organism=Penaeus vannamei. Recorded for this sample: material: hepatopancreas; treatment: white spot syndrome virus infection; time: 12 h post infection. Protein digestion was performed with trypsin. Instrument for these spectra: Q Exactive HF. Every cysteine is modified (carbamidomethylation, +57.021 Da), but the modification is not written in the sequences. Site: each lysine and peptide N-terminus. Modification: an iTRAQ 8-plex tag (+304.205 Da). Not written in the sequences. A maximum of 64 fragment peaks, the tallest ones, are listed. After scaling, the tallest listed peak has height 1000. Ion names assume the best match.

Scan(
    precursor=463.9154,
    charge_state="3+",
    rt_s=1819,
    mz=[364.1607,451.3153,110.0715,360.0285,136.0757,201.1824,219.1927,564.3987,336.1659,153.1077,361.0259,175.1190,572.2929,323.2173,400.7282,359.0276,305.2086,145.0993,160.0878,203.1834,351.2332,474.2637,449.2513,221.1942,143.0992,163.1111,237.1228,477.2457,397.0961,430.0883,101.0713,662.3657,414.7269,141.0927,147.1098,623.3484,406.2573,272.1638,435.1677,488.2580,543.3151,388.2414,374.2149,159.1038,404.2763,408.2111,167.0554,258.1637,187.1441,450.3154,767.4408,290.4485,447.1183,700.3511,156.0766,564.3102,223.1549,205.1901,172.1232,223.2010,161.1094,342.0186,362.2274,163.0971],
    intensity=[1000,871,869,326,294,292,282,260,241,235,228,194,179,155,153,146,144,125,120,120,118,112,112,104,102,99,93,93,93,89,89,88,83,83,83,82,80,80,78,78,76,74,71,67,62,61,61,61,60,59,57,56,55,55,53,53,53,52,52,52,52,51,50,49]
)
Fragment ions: y1 at 175.1190, y4 at 572.2929, y5 at 700.3511, b1 at 406.2573, b2 at 543.3151, b2^2 at 272.1638, b4-18^2 at 400.7282, b5-18^2 at 449.2513, imm(Q) at 101.0713, imm(H) at 110.0715
Putative peptide: THFQPWNR
Match probability: 95%
Modified residues: only the fixed ones; Chemical formula: C57[13C]7H92N19[15N]O15; Calculated mass: 1388.7256 Da; Precursor error: -0.9 ppm; Share of listed intensity explained: 20%; Measured neutral mass: 1388.724 Da; Order not fixed by the main ion series: P5-N7